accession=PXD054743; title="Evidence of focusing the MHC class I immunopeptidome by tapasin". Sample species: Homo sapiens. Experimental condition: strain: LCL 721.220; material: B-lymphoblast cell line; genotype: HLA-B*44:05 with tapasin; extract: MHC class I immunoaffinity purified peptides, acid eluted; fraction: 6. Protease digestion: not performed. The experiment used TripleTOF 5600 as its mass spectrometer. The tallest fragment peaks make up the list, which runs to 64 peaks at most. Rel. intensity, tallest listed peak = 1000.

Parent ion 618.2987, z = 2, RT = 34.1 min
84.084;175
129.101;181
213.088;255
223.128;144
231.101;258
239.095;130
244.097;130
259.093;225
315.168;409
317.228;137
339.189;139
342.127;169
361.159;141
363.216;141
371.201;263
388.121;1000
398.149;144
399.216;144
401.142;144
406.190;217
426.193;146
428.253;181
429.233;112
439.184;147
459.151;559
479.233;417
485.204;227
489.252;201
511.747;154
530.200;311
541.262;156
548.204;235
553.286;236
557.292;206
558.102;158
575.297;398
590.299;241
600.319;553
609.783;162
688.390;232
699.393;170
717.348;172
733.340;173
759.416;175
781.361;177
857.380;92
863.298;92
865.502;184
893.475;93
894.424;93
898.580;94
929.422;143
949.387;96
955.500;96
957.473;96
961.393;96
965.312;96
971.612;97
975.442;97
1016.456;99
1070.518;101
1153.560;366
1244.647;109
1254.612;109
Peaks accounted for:
| m/z | ion |
|---|---|
| 575.297 | y(5) |
| 688.390 | y(6) |
| 759.416 | y(7) |
| 489.252 | y(9)(2+) |
| 259.093 | b(2) |
| 548.204 | b(5) |
| 975.442 | b(9) |
| 557.292 | y(5)-H2O |
| 342.127 | b(3)-CH4SO |
| 388.121 | b(3)-H2O |
| 459.151 | b(4)-H2O |
| 530.200 | b(5)-H2O |
| 231.101 | a(2) |
| 609.783 | prec-NH3(2+) |
| 315.168 | int. GKE |
| 428.253 | int. LGKE |
Best candidate: EEM[Oxidation]AALGKEEL (0.99)
Mods: oxidation on M3; Chemical formula: C51H86N12O21S; Mass error: +6.2 ppm; Intensity explained: 38%; Taxon: Homo sapiens; Precursor neutral mass: 1234.583 Da; Order not shown by the fragments: M3-A4, G7-E9, E10-L11